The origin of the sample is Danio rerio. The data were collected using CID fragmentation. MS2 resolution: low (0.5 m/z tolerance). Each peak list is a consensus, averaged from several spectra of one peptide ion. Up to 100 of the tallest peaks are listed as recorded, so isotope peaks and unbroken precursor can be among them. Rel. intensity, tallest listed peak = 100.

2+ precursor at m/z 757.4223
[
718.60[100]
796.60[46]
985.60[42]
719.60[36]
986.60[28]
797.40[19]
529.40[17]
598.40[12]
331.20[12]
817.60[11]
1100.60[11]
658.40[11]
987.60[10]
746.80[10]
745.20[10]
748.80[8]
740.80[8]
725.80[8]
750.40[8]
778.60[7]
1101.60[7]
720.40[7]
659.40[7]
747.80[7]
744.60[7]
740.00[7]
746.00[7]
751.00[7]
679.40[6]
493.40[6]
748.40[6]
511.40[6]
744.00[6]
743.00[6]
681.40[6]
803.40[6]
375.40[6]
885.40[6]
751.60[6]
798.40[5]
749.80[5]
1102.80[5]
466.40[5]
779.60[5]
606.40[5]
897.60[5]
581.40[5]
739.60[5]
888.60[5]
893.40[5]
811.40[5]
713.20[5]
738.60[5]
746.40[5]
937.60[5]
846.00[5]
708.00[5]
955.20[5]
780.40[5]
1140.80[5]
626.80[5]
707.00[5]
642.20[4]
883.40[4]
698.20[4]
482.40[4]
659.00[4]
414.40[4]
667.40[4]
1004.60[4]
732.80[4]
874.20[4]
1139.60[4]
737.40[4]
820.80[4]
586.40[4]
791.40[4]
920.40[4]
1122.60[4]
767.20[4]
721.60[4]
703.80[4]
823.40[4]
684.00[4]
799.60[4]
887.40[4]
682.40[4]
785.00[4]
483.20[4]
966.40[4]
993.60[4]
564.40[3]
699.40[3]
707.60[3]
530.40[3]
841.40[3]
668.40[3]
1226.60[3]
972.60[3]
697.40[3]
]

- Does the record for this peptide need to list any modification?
  No, nothing to report.

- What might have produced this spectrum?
  VVSQDPAVPVFSLR
Match probability: 0.99
Could also be: none found

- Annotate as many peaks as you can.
  y3+ +SLR: 375.40
y6+ +PVF: 718.60
y7+ +V: 817.60
y8+ +A: 888.60
y9+ +P: 985.60
y10+ +D: 1100.60
y12++ +SQ: 658.40
b4+: 414.40
b5+ +D: 529.40
b7+ +PA: 697.40
b8+ +V: 796.60
b5-H2O+: 511.40
b7-H2O+: 679.40
b8-H2O+: 778.60
a6+: 598.40
b5+ isotope: 530.40
y6+ isotope: 719.60
b8+ isotope: 797.40
y9+ isotope: 986.60
y10+ isotope: 1101.60